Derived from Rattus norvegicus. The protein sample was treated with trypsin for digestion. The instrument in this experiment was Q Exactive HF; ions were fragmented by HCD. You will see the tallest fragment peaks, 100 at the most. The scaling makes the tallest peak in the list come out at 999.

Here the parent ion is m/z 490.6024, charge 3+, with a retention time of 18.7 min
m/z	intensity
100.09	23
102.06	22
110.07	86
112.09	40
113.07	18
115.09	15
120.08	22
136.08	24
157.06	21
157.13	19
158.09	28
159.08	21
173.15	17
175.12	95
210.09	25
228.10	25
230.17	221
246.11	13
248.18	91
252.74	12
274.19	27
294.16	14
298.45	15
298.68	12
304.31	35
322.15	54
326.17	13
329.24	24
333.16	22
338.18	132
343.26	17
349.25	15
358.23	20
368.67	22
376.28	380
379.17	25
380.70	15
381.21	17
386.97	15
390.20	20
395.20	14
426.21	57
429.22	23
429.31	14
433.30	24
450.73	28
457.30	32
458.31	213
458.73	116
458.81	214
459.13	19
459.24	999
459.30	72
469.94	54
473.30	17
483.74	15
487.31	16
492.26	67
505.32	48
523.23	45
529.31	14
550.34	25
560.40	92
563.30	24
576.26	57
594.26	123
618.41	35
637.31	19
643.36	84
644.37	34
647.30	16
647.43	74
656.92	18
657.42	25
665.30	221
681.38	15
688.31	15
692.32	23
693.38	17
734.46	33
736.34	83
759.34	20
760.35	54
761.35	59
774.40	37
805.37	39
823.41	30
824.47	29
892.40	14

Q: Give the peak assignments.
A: 376.28 = y1, 230.17 = cleaved tag, 665.30 = b8, 594.26 = b7, 560.40 = y3, 110.07 = Imm-H, 643.36 = y12^2, 736.34 = b9, 647.43 = y4, 576.26 = b7-18, 322.15 = b3, 523.23 = b6, 805.37 = b10-18, 734.46 = y5, 228.10 = ASS-18 internal, 379.17 = b4, 333.16 = b8^2, 368.67 = b9^2, 637.31 = a8, 647.30 = b8-18, 892.40 = b11-18, 294.16 = a3, 246.11 = ASS internal

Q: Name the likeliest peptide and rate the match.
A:
1. (ac)-AAHGGSAAASSALK(tmt) - 99%

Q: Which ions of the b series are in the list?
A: b3, b4, b6, b7, b8 and b9.